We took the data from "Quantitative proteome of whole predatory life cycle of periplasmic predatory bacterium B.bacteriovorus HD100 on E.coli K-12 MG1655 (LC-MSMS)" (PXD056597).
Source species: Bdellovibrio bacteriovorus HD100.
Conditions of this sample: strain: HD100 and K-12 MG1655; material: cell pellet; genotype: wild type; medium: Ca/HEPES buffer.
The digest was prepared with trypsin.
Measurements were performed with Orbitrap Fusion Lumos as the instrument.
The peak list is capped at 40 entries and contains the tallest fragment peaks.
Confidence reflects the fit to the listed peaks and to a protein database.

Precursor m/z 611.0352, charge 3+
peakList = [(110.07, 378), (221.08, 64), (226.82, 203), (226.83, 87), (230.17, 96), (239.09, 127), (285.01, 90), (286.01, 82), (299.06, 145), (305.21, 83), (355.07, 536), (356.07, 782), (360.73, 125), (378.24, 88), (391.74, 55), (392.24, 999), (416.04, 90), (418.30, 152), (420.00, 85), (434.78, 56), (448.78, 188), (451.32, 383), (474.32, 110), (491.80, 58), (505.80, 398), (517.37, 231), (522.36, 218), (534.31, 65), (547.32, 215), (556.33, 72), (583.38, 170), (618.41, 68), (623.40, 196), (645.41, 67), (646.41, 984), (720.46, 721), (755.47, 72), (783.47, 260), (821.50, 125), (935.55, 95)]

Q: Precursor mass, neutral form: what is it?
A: M = (m/z − 1.00728) × 3 = 1830.084 Da.

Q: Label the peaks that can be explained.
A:
- 451.32: y1
- 522.36: y2
- 623.40: y3
- 720.46: y4
- 360.73: y4^2+
- 821.50: y5
- 935.55: y6
- 418.30: b1
- 517.37: b2
- 646.41: b3
- 783.47: b4
- 392.24: b4^2+
- 448.78: b5^2+
- 505.80: b6^2+
- 556.33: b7^2+
- 547.32: b7-H2O^2+
- 618.41: a3
- 755.47: a4
- 110.07: H immonium
- 305.21: intact tag

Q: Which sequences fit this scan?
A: [+304.2071]-LVEHLNTPTAK[+304.2071], 0.99

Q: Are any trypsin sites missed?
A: There are none.

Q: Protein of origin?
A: Putative hydrolase (Bd1426, Q6MN37), residues 182 to 192.

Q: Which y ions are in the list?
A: y1, y2, y3, y4, y5 and y6.